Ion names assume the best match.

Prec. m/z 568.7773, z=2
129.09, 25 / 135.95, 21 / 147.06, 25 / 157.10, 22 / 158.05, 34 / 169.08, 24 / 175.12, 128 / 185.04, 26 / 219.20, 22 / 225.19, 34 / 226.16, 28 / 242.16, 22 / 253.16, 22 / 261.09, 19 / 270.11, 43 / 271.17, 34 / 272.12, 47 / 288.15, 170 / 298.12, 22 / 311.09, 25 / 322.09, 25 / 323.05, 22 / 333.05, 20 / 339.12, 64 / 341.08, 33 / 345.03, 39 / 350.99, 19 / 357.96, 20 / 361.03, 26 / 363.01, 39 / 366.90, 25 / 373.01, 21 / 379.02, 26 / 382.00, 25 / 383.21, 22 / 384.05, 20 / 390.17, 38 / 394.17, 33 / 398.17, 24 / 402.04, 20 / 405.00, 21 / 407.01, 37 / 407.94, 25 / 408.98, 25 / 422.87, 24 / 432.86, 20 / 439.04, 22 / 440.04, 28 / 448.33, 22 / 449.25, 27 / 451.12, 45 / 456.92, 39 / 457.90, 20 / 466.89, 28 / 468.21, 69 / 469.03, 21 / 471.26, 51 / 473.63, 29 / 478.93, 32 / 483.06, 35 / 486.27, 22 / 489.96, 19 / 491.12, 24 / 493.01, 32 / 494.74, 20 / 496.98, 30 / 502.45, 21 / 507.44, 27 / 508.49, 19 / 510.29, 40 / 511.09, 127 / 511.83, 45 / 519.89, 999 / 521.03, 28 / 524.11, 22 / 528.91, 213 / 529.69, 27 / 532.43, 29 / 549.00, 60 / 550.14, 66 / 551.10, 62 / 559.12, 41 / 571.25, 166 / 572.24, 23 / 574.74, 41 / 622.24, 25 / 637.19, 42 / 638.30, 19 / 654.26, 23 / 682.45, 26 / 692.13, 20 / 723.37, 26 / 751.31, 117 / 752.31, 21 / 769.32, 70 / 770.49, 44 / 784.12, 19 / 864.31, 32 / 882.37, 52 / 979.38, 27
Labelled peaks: 175.12 [y1 +R], 288.15 [y2 +L], 571.25 [y5 +PGE], 769.32 [y7-H3PO4], 882.37 [y8-H3PO4], 253.16 [b2-NH3], 339.12 [b3-H3PO4], 468.21 [b4-H3PO4], 622.24 [b6-H3PO4], 751.31 [b7-H3PO4], 864.31 [b8-H3PO4], 129.09 [a1], 242.16 [a2], 519.89 [parent-H3PO4++], 469.03 [b4-H3PO4 13C], 572.24 [y5 13C], 752.31 [b7-H3PO4 13C], 770.49 [y7-H3PO4 13C]
Likeliest peptide: RLS[Phospho]EPGELR [0.99]
Theoretical neutral mass: 1135.5387 Da; Mass error: +1.2 ppm; Explained intensity: 44%; Organism: Mus musculus; Observed mass: 1135.540 Da; Order not shown by the fragments: R1-E4, P5-E7

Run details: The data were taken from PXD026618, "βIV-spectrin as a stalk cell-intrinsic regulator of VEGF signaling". The sample was taken from Mus musculus. Experimental condition: material: endothelial cells; extract: phosphopeptide enrichment, Fe-NTA. The mass spectrometer used for acquisition was Orbitrap Fusion Lumos. Expect fragment mass errors of up to 0.5 m/z.